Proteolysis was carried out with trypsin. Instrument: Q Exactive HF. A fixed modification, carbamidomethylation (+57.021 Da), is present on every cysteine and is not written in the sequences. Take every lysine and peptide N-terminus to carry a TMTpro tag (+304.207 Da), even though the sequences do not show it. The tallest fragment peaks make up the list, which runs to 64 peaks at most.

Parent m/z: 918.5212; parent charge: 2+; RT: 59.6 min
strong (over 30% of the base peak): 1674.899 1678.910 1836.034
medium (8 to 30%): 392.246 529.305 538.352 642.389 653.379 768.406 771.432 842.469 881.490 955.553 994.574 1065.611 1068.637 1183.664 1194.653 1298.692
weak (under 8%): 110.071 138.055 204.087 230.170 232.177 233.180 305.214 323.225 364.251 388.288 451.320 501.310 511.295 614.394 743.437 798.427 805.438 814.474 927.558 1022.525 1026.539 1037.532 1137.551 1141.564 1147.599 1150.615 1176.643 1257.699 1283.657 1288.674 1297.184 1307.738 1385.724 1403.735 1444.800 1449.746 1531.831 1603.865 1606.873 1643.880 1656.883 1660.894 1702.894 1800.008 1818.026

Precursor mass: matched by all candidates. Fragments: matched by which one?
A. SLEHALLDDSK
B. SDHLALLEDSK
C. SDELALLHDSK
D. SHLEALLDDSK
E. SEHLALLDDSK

Selected: D, SHLEALLDDSK. Matched ions (b and y): 16 for A, 8 for B, 8 for C, 20 for D and 16 for E.

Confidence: 99%
Fragment matches: 451.320 is y1+, 538.352 is y2+, 653.379 is y3+, 768.406 is y4+, 881.490 is y5+, 994.574 is y6+, 1065.611 is y7+, 1194.653 is y8+, 1307.738 is y9+, 1444.800 is y10+, 392.246 is b1+, 529.305 is b2+, 642.389 is b3+, 771.432 is b4+, 842.469 is b5+, 955.553 is b6+, 1068.637 is b7+, 1183.664 is b8+, 1298.692 is b9+, 1385.724 is b10+, 1176.643 is y8-H2O+, 511.295 is b2-H2O+, 364.251 is a1+, 501.310 is a2+, 614.394 is a3+, 743.437 is a4+, 814.474 is a5+, 927.558 is a6+, 1836.034 is parent+, 110.071 is imm. H, 305.214 is tag ion